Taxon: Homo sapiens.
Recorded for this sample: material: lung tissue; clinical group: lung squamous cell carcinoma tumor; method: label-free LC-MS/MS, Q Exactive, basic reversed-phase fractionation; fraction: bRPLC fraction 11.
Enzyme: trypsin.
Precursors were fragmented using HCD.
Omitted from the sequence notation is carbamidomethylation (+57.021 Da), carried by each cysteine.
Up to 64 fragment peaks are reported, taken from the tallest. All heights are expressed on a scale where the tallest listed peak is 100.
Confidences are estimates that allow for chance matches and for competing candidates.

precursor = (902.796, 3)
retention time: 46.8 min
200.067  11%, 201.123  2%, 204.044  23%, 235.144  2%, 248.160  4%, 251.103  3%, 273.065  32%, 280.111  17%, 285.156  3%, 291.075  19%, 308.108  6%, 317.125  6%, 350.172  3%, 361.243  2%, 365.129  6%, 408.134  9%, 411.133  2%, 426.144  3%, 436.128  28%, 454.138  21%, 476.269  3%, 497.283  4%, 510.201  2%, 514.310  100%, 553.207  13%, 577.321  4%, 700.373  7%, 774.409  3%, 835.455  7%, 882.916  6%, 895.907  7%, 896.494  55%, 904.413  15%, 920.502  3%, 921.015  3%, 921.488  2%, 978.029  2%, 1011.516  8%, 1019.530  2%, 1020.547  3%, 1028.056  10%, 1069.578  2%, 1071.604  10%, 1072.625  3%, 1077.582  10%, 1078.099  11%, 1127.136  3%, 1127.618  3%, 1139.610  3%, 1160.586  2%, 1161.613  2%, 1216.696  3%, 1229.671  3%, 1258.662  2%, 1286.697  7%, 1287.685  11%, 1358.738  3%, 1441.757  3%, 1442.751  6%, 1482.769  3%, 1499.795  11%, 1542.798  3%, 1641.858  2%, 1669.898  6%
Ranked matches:
* [Carbamyl]-CSYVVTNGLGINVFKDPVADPNKR [0.99]
Mods: carbamylation on the N-terminus
Monoisotopic mass: 2705.3595 Da
Matched intensity: 67%
Organism: Homo sapiens
Neutral mass: 2705.366 Da
Residues the ladder does not order: T6-N7, G8-L9, G10-I11, N12-V13, P17-V18, A19-D20, P21-R24
Annotated peaks:
y4: 514.310
y8: 896.494
b2-H2O: 273.065
b3-H2O: 436.128
b1: 204.044
b3: 454.138
b2: 291.075
b4: 553.207
y13: 1499.795
y19 2+: 1028.056
y20 2+: 1077.582
y9: 1011.516
y6: 700.373
y15 2+: 835.455
y11: 1286.697
y15: 1669.898
y4-NH3: 497.283
y10: 1139.610
y17 2+: 920.502
int. SYV: 350.172
int. SY: 251.103
y13-NH3: 1482.769
a3: 426.144
int. NGL: 285.156
int. VT: 201.123
y19-NH3 2+: 1019.530